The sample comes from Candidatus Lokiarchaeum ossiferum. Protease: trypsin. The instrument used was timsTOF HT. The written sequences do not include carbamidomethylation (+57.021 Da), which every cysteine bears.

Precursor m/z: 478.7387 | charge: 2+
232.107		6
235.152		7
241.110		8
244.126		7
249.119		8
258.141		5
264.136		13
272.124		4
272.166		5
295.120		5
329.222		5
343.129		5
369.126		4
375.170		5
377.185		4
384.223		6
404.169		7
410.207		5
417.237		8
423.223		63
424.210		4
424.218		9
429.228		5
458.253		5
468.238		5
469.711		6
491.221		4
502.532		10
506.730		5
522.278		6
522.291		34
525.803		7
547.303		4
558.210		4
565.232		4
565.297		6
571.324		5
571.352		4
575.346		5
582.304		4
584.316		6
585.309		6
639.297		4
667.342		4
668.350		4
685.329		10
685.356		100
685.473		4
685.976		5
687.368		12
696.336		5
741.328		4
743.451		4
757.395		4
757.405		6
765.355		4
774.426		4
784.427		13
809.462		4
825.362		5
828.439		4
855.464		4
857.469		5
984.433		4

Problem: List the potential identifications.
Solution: DGVYVFEK (0.98)

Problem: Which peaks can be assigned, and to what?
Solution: 685.356 -> y5, 423.223 -> y3, 522.291 -> y4, 784.427 -> y6, 244.126 -> a3, 410.207 -> internal YVF, 258.141 -> y2-H2O, 667.342 -> y5-H2O, 272.124 -> b3

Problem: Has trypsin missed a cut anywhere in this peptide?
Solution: Zero.

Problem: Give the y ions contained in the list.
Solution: y3, y4, y5 and y6.